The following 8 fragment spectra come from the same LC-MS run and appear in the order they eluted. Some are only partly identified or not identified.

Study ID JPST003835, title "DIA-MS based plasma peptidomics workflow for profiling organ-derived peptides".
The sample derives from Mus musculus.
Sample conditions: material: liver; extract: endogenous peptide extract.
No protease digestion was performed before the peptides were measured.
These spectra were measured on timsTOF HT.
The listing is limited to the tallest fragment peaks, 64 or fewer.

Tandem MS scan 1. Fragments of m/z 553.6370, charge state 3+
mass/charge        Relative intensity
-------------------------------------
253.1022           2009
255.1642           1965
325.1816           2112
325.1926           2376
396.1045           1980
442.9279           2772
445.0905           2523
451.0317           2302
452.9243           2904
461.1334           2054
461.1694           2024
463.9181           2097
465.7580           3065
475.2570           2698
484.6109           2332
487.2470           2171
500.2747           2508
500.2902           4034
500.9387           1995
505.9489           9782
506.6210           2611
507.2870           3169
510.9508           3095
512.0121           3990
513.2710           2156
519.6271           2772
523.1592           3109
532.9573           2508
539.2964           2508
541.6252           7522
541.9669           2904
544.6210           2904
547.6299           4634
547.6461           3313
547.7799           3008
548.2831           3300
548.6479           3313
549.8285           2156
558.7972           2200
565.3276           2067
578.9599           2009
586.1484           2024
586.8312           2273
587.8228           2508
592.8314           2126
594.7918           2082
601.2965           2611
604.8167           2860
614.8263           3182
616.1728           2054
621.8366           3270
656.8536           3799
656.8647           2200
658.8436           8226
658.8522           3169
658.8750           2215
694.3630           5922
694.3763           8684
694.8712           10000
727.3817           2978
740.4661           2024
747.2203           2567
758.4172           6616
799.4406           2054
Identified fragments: 465.7580 -> y8(2+), 586.8312 -> y11(2+) +KGG, 658.8522 -> y13(2+) +GS, 694.3630 -> y14(2+) +A, 758.4172 -> y15(2+) +K, 505.9489 -> y15(3+), 487.2470 -> b5, 799.4406 -> y7-NH3, 621.8366 -> y12-NH3(2+), 325.1816 -> b3-H2O, 547.6299 -> parent-H2O(3+), 694.8712 -> y14(2+) M+1
Possible identities:
1) [Acetyl]-TKAGSKGGNLRDKLDG (prob. 90%)
Neutral mass: 1657.889 Da

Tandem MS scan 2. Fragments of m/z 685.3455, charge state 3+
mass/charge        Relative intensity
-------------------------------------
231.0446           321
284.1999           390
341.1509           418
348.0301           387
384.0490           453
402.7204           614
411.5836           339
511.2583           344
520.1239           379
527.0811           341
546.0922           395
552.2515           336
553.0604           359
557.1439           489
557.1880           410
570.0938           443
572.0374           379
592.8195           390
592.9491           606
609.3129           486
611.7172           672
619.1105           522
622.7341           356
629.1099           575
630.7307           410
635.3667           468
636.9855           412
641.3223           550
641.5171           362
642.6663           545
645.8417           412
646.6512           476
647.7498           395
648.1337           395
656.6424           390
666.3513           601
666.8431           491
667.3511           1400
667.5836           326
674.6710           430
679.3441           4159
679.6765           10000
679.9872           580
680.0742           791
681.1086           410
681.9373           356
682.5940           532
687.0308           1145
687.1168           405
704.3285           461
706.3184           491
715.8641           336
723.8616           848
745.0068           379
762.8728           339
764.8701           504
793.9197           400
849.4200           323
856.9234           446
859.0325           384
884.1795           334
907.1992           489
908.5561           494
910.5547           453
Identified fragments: 402.7204 -> y7(2+), 666.3513 -> y12(2+), 723.8616 -> y13(2+) +D, 609.3129 -> y11-NH3(2+), 706.3184 -> b6-NH3, 679.3441 -> parent-H2O(3+), 679.6765 -> parent-NH3(3+)
Possible identities:
1) QTIQHDPLTTDLRSSADR (prob. 60%)
Neutral mass: 2053.015 Da

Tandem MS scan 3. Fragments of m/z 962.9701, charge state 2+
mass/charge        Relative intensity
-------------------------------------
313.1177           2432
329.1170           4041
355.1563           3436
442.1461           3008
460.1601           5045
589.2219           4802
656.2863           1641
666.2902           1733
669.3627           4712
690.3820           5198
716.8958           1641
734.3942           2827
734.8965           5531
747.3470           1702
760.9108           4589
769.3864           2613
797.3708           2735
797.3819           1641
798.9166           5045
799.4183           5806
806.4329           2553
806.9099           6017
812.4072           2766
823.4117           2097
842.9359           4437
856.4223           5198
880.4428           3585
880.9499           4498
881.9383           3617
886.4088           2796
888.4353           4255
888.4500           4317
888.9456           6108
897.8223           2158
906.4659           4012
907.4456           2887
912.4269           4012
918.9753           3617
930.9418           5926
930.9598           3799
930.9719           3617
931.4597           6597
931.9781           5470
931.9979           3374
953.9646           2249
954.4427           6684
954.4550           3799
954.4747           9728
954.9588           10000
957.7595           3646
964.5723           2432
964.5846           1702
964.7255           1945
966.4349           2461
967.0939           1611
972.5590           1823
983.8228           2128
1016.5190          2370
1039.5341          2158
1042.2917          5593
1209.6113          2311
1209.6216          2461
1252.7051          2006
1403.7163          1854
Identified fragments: 329.1170 -> y2 +YM[Oxidation], 460.1601 -> y3 +M, 886.4088 -> y7, 812.4072 -> y14(2+), 797.3819 -> b8, 1039.5341 -> b10 +NK, 1209.6216 -> b12 +GI, 669.3627 -> b13(2+) +K, 798.9166 -> b15(2+) +QM, 880.4428 -> b16(2+) +Y, 442.1461 -> y3-H2O, 355.1563 -> b4-H2O, 666.2902 -> b7-H2O, 769.3864 -> a8, 930.9719 -> parent-CH4SO(2+), 953.9646 -> parent-H2O(2+), 954.4550 -> parent-NH3(2+), 799.4183 -> b15(2+) M+1, 880.9499 -> b16(2+) M+1
Possible identities:
1) [Acetyl]-ATSASSHLNKGIKQMYM[Oxidation] (prob. 70%)
2) [Acetyl]-ATSASSHLNKGIKQM[Oxidation]YM (prob. 30%)
Positional isomers that this scan does not fully resolve.
Neutral mass: 1923.926 Da

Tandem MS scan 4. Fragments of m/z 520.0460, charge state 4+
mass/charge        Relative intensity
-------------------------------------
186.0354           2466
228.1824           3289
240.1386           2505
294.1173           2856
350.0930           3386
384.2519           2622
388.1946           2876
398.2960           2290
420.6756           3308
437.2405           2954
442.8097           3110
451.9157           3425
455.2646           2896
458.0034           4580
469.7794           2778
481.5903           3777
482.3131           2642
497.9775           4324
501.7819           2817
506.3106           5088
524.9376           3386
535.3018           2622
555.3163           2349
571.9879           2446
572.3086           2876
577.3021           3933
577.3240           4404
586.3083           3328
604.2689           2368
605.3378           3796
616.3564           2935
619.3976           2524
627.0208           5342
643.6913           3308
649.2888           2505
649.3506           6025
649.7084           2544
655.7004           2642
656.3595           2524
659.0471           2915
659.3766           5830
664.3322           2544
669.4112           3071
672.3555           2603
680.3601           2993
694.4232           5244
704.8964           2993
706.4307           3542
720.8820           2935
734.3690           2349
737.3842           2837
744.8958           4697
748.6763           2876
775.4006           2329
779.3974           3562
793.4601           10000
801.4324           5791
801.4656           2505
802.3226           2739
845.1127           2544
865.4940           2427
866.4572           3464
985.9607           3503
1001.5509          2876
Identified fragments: 506.3106 -> y4, 619.3976 -> y5 +L, 706.4307 -> y6 +S, 793.4601 -> y7 +S, 1001.5509 -> y9 +AH, 680.3601 -> y12(2+) +EKT, 744.8958 -> y13(2+) +E, 801.4324 -> y14(2+) +L, 865.4940 -> y15(2+) +K, 577.3240 -> y15(3+), 720.8820 -> b13-H2O(2+)
Possible identities:
1) ISFKLEEKTAHSSLALFR (prob. 99%)
Neutral mass: 2076.155 Da

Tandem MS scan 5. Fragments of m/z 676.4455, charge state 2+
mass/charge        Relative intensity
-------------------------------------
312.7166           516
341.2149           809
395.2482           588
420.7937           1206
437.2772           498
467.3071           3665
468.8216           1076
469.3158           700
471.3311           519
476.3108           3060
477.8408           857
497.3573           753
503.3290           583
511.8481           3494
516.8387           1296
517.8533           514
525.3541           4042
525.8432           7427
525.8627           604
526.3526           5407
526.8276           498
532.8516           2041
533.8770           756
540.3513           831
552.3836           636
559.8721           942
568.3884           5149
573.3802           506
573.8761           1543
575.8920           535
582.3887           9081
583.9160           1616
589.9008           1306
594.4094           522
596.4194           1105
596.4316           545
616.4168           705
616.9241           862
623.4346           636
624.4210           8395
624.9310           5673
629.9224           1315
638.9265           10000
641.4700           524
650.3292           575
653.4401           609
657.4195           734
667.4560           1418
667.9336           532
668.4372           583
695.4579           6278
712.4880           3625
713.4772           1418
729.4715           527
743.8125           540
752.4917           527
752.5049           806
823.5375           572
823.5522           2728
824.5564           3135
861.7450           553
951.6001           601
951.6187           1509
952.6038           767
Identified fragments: 657.4195 -> y6, 525.3541 -> b5, 624.4210 -> b6 +V, 312.7166 -> b6(2+), 695.4579 -> b7 +A, 823.5522 -> b8 +K, 951.6187 -> b9 +Q, 476.3108 -> b9(2+), 525.8432 -> b10(2+) +V, 582.3887 -> b11(2+) +L, 638.9265 -> b12(2+) +L, 467.3071 -> b9-H2O(2+), 516.8387 -> b10-H2O(2+), 573.3802 -> b11-H2O(2+), 573.8761 -> b11-NH3(2+), 629.9224 -> b12-H2O(2+), 497.3573 -> a5, 667.9336 -> parent-NH3(2+), 469.3158 -> internal-KQVL, 668.4372 -> parent-NH3(2+) M+1
Possible identities:
1) RLAAIVAKQVLLG (prob. 99%)
Neutral mass: 1350.876 Da

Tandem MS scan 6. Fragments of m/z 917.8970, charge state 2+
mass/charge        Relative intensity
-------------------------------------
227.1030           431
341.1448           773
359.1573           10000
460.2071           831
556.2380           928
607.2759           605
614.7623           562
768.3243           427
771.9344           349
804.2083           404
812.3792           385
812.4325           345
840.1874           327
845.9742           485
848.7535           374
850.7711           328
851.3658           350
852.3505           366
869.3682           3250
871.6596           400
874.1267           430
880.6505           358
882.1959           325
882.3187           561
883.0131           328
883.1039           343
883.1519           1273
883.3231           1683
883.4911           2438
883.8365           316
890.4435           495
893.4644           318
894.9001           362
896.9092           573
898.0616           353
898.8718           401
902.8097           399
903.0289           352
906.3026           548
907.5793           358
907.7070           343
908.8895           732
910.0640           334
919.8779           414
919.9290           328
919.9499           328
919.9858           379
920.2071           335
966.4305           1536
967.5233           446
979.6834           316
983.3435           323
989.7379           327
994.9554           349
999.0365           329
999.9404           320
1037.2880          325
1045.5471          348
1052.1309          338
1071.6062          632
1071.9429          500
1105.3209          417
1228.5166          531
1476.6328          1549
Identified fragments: 359.1573 -> y3 +PEN, 460.2071 -> y4 +T, 607.2759 -> y5 +F, 556.2380 -> b5, 768.3243 -> b7 +PD, 869.3682 -> b8 +T, 966.4305 -> b9 +P, 1228.5166 -> b11 +FD, 1476.6328 -> b13 +FT, 341.1448 -> y3-H2O, 851.3658 -> b8-H2O, 852.3505 -> b8-NH3, 908.8895 -> parent-H2O(2+), 227.1030 -> internal-PE
Possible identities:
1) TPENNPDTPFDFTPEN (prob. 90%)
Neutral mass: 1833.779 Da

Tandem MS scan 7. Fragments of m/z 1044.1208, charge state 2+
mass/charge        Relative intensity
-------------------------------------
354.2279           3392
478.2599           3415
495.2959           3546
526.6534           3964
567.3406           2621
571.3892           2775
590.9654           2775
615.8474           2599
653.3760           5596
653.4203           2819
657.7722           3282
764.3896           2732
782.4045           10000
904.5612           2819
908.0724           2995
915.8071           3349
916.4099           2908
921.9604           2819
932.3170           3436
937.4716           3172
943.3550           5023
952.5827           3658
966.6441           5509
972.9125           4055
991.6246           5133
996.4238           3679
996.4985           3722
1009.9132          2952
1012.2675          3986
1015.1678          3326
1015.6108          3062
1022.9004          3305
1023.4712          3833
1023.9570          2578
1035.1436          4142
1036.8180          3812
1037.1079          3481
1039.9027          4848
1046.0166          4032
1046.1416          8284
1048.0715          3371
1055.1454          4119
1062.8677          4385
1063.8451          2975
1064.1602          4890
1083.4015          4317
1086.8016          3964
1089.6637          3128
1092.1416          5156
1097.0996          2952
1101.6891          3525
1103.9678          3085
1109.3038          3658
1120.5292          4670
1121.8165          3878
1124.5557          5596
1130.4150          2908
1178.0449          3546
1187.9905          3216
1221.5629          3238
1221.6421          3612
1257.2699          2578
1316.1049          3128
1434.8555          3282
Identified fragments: 571.3892 -> y5, 966.6441 -> y9, 653.4203 -> y12(2+) +PEI, 1434.8555 -> y13 +E, 495.2959 -> b5, 782.4045 -> b8 +ASE, 478.2599 -> b5-NH3, 764.3896 -> b8-H2O
Possible identities:
1) APNVLASEPEIPKGIRAVLL (prob. 90%)
Neutral mass: 2086.227 Da

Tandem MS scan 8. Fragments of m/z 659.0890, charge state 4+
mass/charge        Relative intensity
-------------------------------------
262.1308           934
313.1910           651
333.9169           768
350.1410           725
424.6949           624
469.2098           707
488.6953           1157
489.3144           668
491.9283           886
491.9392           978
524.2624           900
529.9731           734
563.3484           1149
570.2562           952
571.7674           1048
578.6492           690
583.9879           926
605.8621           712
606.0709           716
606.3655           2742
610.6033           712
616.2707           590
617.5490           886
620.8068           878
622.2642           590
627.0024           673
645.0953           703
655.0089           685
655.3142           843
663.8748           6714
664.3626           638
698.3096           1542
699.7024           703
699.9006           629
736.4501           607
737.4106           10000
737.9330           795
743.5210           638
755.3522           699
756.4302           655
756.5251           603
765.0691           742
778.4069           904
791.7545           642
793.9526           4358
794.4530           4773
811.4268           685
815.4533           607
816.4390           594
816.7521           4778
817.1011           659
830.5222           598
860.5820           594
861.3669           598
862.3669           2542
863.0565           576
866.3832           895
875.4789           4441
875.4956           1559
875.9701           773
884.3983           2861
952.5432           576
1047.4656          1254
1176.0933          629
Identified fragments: 743.5210 -> y7, 489.3144 -> y9(2+) +FS, 606.3655 -> y11(2+) +SF, 663.8748 -> y12(2+) +D, 737.4106 -> y13(2+) +F, 491.9392 -> y13(3+), 793.9526 -> y14(2+) +L, 875.4789 -> y15(2+) +Y, 583.9879 -> y15(3+), 627.0024 -> y16(3+) +E, 765.0691 -> y20(3+), 755.3522 -> b8, 884.3983 -> b9 +E, 1047.4656 -> b10 +Y, 866.3832 -> b9-H2O, 469.2098 -> internal-SFFS, 794.4530 -> y14(2+) M+1
Possible identities:
1) VSPGPTDTEYLFDSFFSLIKKGKG (prob. 90%)
Neutral mass: 2632.327 Da